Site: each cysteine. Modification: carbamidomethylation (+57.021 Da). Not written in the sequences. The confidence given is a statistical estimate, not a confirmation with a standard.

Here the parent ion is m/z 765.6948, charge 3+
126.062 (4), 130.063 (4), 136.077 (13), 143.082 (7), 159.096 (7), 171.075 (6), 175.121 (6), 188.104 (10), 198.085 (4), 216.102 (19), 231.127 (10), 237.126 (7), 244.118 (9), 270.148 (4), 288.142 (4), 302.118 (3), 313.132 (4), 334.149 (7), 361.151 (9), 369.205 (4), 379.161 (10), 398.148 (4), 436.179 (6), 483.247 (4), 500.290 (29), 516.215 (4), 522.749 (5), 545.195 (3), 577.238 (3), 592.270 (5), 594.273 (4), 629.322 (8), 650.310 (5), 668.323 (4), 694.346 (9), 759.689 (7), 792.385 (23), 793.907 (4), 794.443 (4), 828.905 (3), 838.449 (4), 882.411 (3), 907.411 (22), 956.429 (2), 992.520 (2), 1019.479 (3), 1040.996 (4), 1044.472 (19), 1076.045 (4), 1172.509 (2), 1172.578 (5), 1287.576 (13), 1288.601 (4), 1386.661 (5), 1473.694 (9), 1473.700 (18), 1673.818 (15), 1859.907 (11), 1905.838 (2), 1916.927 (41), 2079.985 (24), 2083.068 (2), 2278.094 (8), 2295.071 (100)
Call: NTYGWSISVDKHDYEPLDR
How sure: firm, 99%
Theoretical neutral mass: 2294.0604 Da | Explained intensity: 68% | Cleavages seen: 15 of 18 | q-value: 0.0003 | Measured neutral mass: 2294.063 Da
Marked peaks:
- 136.077: immonium Y
- 175.121: y1
- 188.104: a2
- 198.085: b2-H2O
- 361.151: b3-H2O
- 379.161: b3
- 436.179: b4
- 483.247: y4-NH3
- 500.290: y4
- 522.749: y8++
- 629.322: y5
- 759.689: p-H2O+++
- 792.385: y6
- 793.907: y13++
- 828.905: y14-NH3++
- 907.411: y7
- 1044.472: y8
- 1172.578: y9
- 1287.576: y10
- 1386.661: y11
- 1473.700: y12
- 1673.818: y14
- 1859.907: y15
- 1916.927: y16
- 2079.985: y17
- 2295.071: p

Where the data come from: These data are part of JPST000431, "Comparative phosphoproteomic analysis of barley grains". The study asks how abscisic acid signalling through protein phosphorylation changes during after-ripening, when barley seed dormancy is lost. Phosphoproteomes of embryos from barley grains were compared. The proteins were cleaved with trypsin. Note that the instrument was TripleTOF 5600.